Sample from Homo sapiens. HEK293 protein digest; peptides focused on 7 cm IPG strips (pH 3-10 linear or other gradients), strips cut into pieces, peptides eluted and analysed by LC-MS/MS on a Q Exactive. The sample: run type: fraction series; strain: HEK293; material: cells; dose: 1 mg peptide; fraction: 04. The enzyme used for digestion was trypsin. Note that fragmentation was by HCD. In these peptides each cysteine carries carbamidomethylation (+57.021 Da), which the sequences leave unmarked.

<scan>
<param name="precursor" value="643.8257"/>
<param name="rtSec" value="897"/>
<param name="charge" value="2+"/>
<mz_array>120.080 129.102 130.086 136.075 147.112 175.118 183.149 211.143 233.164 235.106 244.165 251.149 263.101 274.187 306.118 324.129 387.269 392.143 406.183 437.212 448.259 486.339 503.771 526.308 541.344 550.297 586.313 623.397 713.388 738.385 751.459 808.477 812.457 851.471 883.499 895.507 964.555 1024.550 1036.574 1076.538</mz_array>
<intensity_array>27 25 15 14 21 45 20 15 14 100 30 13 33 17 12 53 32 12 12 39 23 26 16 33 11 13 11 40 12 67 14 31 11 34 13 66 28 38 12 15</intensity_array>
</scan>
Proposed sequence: DFQ(+0.98)SGQHVIVR
Probability correct: 99%
Mods: deamidation on Q3
Molecular formula: C56H87N17O18
Mass error: -3.6 ppm
Share of listed intensity explained: 50%
Bond coverage: 10 of 10
Protein match: Vesicle-fusing ATPase (NSF, P46459)
Organism: Homo sapiens
Assigned peaks:
y1: 175.118
y2: 274.187
y3: 387.269
y4: 486.339
y5: 623.397
y6: 751.459
y7: 808.477
y8: 895.507
y8^2+: 448.259
y9: 1024.550
y10^2+: 586.313
b2: 263.101
b3: 392.143
y9-18^2+: 503.771
a2: 235.106
immonium F: 120.080